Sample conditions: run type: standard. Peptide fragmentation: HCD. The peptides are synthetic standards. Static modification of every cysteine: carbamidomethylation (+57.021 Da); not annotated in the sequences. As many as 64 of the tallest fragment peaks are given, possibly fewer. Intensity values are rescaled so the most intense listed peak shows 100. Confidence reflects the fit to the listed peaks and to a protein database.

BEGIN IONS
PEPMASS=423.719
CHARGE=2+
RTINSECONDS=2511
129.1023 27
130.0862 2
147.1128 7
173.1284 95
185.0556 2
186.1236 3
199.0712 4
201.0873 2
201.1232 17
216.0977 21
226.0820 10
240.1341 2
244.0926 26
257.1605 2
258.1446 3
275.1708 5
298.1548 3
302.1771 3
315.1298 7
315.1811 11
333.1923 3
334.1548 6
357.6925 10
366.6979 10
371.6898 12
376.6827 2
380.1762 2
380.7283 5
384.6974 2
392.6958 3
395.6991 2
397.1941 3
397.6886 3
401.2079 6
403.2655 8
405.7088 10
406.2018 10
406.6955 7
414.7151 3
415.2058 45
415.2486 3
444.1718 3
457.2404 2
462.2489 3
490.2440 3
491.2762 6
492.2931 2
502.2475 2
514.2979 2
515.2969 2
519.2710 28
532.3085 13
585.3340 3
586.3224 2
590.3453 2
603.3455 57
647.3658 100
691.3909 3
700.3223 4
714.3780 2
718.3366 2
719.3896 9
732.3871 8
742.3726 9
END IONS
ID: NEAEKQK
Chance of being right: 0.99
Modifications: none | Calculated mass: 845.4243 Da | Bond coverage: 6 of 6
Fragment ions:
129.1023 → y1-18
130.0862 → y1-17
147.1128 → y1
216.0977 → a2
226.0820 → b2-18
244.0926 → b2
257.1605 → y2-18
258.1446 → y2-17
275.1708 → y2
302.1771 → y5^2
315.1298 → b3
357.6925 → y6-18^2
366.6979 → y6^2
403.2655 → y3
414.7151 → parent-18^2
415.2058 → parent-17^2
444.1718 → b4
457.2404 → int. AEKQ
514.2979 → y4-18
532.3085 → y4
585.3340 → y5-18
586.3224 → y5-17
603.3455 → y5
700.3223 → b6
714.3780 → y6-18
732.3871 → y6